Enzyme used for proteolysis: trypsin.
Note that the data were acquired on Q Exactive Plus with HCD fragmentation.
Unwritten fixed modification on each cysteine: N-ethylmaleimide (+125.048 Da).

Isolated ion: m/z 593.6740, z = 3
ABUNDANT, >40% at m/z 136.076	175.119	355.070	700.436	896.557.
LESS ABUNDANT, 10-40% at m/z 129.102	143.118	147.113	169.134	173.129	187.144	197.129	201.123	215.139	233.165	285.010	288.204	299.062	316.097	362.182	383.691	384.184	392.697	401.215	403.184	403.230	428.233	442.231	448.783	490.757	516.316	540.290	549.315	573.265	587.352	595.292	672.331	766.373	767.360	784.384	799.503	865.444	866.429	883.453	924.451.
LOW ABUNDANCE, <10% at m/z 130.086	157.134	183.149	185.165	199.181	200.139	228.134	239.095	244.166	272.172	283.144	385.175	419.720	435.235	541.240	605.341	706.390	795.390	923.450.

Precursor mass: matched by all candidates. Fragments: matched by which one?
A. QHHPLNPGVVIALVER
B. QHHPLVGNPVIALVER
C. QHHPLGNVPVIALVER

The answer is C. Matches (b and y ions) = 9 for A, 13 for B and 15 for C.

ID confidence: 99%
Ion assignments: y8 at 896.557, y6 at 700.436, y1 at 175.119, y5 at 587.352, internal-VP-CO at 169.134, internal-VP at 197.129, b7-H2O++ at 383.691, y7 at 799.503, y8++ at 448.783, b7++ at 392.697, b8++ at 442.231, y4 at 516.316, b7-NH3 at 767.360, b7-NH3++ at 384.184, b7 at 784.384, b8 at 883.453, b8-NH3 at 866.429, b3 at 403.184, b7-H2O at 766.373, b9++ at 490.757, b8-H2O at 865.444, y3 at 403.230, b10++ at 540.290, b3-H2O at 385.175